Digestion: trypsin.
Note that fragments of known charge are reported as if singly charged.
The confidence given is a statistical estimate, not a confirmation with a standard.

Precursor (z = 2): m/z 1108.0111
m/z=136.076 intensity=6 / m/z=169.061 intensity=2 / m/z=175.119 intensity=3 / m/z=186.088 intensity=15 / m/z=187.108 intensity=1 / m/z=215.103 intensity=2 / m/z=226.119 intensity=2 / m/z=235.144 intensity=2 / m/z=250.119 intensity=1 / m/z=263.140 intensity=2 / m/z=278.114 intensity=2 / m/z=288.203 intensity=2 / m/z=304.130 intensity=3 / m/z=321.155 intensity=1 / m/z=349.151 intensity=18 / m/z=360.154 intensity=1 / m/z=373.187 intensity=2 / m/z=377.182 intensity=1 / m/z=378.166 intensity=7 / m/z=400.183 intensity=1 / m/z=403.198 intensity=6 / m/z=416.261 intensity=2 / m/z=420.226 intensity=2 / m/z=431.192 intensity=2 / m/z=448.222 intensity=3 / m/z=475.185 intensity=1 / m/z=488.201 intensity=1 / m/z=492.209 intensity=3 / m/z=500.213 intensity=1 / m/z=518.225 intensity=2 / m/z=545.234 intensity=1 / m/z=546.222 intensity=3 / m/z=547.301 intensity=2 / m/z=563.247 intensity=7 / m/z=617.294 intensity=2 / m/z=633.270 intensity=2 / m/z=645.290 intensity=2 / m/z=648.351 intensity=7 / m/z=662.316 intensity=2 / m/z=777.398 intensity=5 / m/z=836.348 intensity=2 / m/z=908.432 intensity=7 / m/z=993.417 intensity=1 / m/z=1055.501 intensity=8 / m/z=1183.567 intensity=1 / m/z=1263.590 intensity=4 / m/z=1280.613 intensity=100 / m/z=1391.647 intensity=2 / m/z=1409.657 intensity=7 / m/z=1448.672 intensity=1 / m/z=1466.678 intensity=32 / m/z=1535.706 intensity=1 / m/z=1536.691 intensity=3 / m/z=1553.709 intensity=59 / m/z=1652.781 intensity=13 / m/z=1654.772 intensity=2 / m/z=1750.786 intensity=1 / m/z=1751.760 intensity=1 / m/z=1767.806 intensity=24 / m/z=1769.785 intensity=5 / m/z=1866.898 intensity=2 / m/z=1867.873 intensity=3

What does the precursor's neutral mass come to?
Mass (neutral) 2214.008 Da, computed as (m/z − 1.00728) × 2.

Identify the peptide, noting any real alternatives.
1) ANYVDVSGEPQFMETMQLR (prob. 0.99)

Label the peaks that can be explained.
immonium Y 136.076; b_2-NH3 169.061; y_1 175.119; b_2 186.088; internal VS 187.108; internal VD 215.103; internal PQ 226.119; internal YV-CO 235.144; internal NY-CO 250.119; internal YV 263.140; internal NY 278.114; y_2 288.203; a_3 321.155; b_3 349.151; internal PQF 373.187; internal NYV 377.182; internal YVD 378.166; y_3 416.261; a_4 420.226; b_4-NH3 431.192; b_4 448.222; internal NYVD 492.209; b_5-H2O 545.234; b_5-NH3 546.222; y_4 547.301; b_5 563.247; internal PQFME 633.270; b_6-NH3 645.290; y_5 648.351; b_6 662.316; y_6 777.398; y_7 908.432; y_8 1055.501; y_9 1183.567; y_10-NH3 1263.590; y_10 1280.613; y_11-H2O 1391.647; y_11 1409.657; y_12-H2O 1448.672; y_12 1466.678; y_13-H2O 1535.706; y_13-NH3 1536.691; y_13 1553.709; y_14 1652.781; y_15-NH3 1750.786; y_15 1767.806

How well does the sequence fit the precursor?
The computed m/z is 1108.0115; the error is therefore -0.4 ppm.

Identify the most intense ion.
The identity of the m/z 1280.613 peak is y_10: the last 10 residues (PQFMETMQLR), charge 1+.